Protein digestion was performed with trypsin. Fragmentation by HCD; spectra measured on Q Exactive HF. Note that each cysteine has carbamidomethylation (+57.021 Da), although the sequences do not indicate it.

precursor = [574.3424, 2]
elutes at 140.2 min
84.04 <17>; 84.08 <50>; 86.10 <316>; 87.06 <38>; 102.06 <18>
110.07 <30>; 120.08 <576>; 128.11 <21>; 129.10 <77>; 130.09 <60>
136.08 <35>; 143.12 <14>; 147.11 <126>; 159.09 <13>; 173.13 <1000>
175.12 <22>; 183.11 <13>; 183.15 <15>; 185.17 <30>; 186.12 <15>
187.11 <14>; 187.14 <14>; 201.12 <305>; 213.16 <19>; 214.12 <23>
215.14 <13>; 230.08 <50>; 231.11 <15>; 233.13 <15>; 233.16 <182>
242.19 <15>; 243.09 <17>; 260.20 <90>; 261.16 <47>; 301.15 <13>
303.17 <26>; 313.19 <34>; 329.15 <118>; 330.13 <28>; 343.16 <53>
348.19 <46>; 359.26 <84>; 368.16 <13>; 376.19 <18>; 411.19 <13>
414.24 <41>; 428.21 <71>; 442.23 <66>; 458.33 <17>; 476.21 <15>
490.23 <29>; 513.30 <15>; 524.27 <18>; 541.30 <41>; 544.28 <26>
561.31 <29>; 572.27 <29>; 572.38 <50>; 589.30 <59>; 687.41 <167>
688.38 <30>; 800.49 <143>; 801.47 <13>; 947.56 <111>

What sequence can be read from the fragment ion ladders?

Neutral precursor mass: 1146.670 Da, from m/z 574.3424 at charge 2+.

y ions in order from the C-terminus, measured from water plus a proton (19.018):
y1 147.11: +128.09 = K
y2 260.20: +113.09 = L/I
y3 359.26: +99.06 = V
y4 458.33: +99.07 = V
y5 572.38: +114.05 = N
y6 687.41: +115.03 = D
y7 800.49: +113.08 = L/I
y8 947.56: +147.07 = F
Mass difference, last y ion to MH+: 200.12 = a mass that would fit L/I + S, or T + V

b series, read from the N-terminus, starting from a proton (1.007):
b2 201.12: +200.11 = a mass that would fit L/I + S, or T + V
b3 348.19: +147.07 = F

Partial sequence: {200.11}FLDNVVLK. L is written for L/I.

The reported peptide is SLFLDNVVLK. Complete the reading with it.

200.11 = SL (calculated 200.116)
Whole peptide: calculated 1146.665 Da, measured 1146.670.

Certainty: confident
Peak annotations:
  84.08 imm. K-NH3
  86.10 imm. L/I
  87.06 imm. N
  120.08 imm. F
  129.10 y_1-H2O+
  130.09 y_1-NH3+
  147.11 y_1+
  173.13 a_2+
  183.11 b_2-H2O+
  185.17 internal-VL-CO
  186.12 internal-NV-CO
  201.12 b_2+
  213.16 internal-VL
  214.12 internal-NV
  230.08 internal-DN
  233.16 internal-LF-CO
  242.19 y_2-H2O+
  260.20 y_2+
  261.16 internal-LF
  313.19 internal-NVV
  329.15 internal-DNV
  343.16 internal-LDN
  348.19 b_3+
  359.26 y_3+
  376.19 internal-FLD
  428.21 internal-DNVV
  442.23 internal-LDNV
  458.33 y_4+
  490.23 internal-FLDN
  572.38 y_5+
  687.41 y_6+
  800.49 y_7+
  947.56 y_8+